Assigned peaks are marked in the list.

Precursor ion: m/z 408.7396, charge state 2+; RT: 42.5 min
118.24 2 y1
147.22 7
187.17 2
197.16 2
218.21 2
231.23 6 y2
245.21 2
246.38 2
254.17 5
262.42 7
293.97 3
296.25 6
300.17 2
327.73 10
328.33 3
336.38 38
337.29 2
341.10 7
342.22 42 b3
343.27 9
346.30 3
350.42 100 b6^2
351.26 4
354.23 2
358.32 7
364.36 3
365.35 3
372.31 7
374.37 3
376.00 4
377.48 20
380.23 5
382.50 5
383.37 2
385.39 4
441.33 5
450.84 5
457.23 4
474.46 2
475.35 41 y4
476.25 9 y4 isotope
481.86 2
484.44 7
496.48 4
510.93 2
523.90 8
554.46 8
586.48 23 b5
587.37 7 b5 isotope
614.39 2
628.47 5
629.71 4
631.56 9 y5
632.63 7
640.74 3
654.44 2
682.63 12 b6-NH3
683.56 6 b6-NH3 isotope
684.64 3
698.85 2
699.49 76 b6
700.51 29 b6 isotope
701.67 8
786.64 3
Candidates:
#1 ANRPFLV [85%]
Calculated mass: 815.4654 Da; Share of listed intensity explained: 57%; Bond coverage: 4 of 6; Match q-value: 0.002; Protein: Antithrombin-III (SERPINC1, P01008); Residues: 436-442; Species: Homo sapiens; Observed mass: 815.465 Da

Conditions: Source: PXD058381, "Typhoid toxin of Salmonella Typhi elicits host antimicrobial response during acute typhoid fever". The specimen is from Homo sapiens. Conditions of this sample: material: blood plasma, immunodepleted of 14 abundant proteins. Proteins were digested with trypsin. Spectra from LTQ Orbitrap Elite, fragmentation method CID. Fragment masses are of low resolution, good to about 0.5 m/z.